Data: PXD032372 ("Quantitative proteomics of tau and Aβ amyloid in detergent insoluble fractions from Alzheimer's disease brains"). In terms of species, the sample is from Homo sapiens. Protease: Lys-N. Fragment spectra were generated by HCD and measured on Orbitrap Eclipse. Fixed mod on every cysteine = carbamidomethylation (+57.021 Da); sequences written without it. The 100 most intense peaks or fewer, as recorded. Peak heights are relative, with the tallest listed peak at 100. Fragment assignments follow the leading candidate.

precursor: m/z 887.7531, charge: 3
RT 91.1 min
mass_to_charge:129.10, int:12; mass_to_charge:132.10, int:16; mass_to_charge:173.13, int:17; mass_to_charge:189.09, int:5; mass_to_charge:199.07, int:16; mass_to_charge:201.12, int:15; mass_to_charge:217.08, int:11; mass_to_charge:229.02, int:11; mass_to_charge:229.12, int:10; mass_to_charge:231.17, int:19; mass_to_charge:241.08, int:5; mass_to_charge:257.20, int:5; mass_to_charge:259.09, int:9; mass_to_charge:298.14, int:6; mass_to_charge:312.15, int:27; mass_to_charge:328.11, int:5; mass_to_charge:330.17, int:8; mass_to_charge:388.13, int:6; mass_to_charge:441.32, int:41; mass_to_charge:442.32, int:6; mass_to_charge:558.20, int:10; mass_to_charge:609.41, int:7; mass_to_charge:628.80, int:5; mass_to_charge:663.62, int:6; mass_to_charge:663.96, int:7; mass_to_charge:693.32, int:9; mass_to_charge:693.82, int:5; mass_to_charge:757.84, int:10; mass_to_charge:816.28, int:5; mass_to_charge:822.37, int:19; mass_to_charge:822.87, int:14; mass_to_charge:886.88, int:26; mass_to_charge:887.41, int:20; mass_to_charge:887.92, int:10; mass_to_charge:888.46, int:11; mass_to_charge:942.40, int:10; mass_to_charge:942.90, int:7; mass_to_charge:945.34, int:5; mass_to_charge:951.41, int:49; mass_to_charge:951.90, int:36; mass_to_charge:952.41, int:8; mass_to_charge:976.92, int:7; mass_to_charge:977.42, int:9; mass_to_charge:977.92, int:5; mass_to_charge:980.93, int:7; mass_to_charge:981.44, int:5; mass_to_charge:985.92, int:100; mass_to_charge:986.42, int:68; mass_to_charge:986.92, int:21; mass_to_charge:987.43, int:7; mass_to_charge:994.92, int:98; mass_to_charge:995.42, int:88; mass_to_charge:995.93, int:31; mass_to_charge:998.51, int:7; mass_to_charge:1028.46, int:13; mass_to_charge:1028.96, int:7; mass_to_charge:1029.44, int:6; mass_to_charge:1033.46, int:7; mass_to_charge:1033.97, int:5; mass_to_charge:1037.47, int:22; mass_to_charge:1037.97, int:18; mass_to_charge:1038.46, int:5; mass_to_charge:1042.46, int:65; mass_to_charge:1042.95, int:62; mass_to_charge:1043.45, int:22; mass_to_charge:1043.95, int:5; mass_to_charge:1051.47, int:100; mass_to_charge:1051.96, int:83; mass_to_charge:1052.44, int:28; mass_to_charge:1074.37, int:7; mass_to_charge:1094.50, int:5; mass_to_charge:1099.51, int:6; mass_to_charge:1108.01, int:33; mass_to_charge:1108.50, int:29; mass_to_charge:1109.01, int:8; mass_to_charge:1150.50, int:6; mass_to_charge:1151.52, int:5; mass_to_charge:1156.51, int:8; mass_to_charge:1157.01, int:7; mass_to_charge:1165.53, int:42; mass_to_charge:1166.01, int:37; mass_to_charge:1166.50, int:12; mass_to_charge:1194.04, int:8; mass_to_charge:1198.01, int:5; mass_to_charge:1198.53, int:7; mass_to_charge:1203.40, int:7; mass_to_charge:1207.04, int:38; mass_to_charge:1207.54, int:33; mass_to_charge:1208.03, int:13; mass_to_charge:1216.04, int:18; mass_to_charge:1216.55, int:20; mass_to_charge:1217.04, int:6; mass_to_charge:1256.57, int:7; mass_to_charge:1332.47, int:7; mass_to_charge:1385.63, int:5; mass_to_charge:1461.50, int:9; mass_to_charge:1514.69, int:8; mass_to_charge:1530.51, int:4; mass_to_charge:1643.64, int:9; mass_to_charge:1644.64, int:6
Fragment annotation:
1051.47	b19^2+
985.92	b18-18^2+
994.92	b18^2+
995.42	b18^2+ isotope
1051.96	b19^2+ isotope
986.42	b18-18^2+ isotope
1042.46	b19-18^2+
1042.95	b19-18^2+ isotope
951.41	b17^2+
1165.53	b21^2+
441.32	b4
1207.04	b22-18^2+
951.90	b17^2+ isotope
1207.54	b22-18^2+ isotope
1108.01	b20^2+
995.93	b18^2+ 2nd isotope
1108.50	b20^2+ isotope
312.15	internal ESI-18
1043.45	b19-18^2+ 2nd isotope
986.92	b18-18^2+ 2nd isotope
1216.55	b22^2+ isotope
231.17	y2
822.37	b15^2+
1216.04	b22^2+
173.13	internal SI-28
132.10	y1
199.07	internal ES-18
201.12	internal SI
822.87	b15^2+ isotope
129.10	b2^2+
217.08	internal ES
757.84	b14^2+
229.12	internal LD
942.40	b17-18^2+
558.20	internal PAGCGD
693.32	b13^2+
259.09	internal EE
330.17	internal ESI
1109.01	b20^2+ 2nd isotope
1514.69	b14
1156.51	b21-18^2+
1256.57	b12
609.41	b6
1157.01	b21-18^2+ isotope
998.51	b10
942.90	b17-18^2+ isotope
388.13	internal EEE
1217.04	b22^2+ 2nd isotope
1099.51	b20-17^2+
442.32	b4 isotope
189.09	internal ES-28
1385.63	b13
257.20	b2
241.08	internal EE-18
628.80	b12^2+
1043.95	b19-18^2+ 3rd isotope
693.82	b13^2+ isotope
Best hit: KKAIPAGCGDEEEEEEESILDTVL - very high, 99%
Modified residues: only the fixed ones; Elemental formula: C111H181N27O46S; Precursor mass error: -0.0 ppm; Bond coverage: 15 of 23; Protein match: Complexin-2 (CPLX2, Q6PUV4); Position in protein: 98-121; Taxon: Homo sapiens; Residues whose order the peaks leave open: A3-I4, P5-A6, G7-D10